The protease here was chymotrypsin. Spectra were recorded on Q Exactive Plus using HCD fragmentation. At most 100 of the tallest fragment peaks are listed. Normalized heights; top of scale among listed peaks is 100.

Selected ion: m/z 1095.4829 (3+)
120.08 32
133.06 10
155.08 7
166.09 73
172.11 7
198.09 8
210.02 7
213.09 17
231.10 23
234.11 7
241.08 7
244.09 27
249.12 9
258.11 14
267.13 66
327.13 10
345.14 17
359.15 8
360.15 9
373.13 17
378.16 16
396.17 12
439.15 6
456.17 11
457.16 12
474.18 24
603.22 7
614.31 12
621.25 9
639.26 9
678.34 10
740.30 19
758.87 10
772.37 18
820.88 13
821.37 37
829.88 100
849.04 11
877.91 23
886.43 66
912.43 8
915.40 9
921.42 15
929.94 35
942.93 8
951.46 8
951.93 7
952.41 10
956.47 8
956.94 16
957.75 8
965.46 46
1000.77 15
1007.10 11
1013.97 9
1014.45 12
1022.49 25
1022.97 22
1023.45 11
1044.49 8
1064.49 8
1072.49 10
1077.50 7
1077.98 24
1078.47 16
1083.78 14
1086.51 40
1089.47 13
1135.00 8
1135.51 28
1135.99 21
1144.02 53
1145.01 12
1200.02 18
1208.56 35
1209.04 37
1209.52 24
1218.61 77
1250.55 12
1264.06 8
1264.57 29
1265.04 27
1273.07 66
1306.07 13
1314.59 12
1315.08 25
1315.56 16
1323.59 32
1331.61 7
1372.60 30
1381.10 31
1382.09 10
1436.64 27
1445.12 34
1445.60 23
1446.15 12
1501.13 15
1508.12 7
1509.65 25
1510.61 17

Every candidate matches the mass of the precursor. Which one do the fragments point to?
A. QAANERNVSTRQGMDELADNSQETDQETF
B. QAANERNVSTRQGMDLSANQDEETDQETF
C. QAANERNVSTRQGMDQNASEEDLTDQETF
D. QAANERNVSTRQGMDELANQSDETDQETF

Final answer: B, QAANERNVSTRQGMDLSANQDEETDQETF. Per candidate, the matched b and y ions number 15 for A, 21 for B, 14 for C and 15 for D.

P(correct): 99%
Ions assigned: 120.08 [immonium F], 166.09 [y1+], 172.11 [a2+], 213.09 [ET-H2O internal], 231.10 [ET internal], 244.09 [NE internal], 249.12 [y2-H2O+], 258.11 [QE internal], 267.13 [y2+], 327.13 [TDQ-H2O internal], 345.14 [TDQ internal], 359.15 [QET internal], 373.13 [QDE internal], 378.16 [y3-H2O+], 396.17 [y3+], 474.18 [ETDQ internal], 614.31 [b11++], 621.25 [y5-H2O+], 639.26 [y5+], 678.34 [b12++], 740.30 [y6+], 772.37 [b14++], 820.88 [b15-H2O++], 821.37 [b15-NH3++], 829.88 [b15++], 877.91 [b16-NH3++], 886.43 [b16++], 921.42 [b17-NH3++], 929.94 [b17++], 956.47 [b18-H2O++], 956.94 [b18-NH3++], 965.46 [b18++], 1013.97 [b19-NH3++], 1022.49 [b19++], 1077.50 [b20-H2O++], 1077.98 [b20-NH3++], 1086.51 [b20++], 1089.47 [p-H2O+++], 1135.51 [b21-NH3++], 1144.02 [b21++], 1200.02 [b22-NH3++], 1208.56 [b22++], 1264.06 [b23-H2O++], 1273.07 [b23++], 1314.59 [b24-H2O++], 1315.08 [b24-NH3++], 1323.59 [b24++], 1372.60 [b25-NH3++], 1381.10 [b25++], 1436.64 [b26-NH3++], 1445.12 [b26++], 1501.13 [b27-NH3++], 1509.65 [b27++]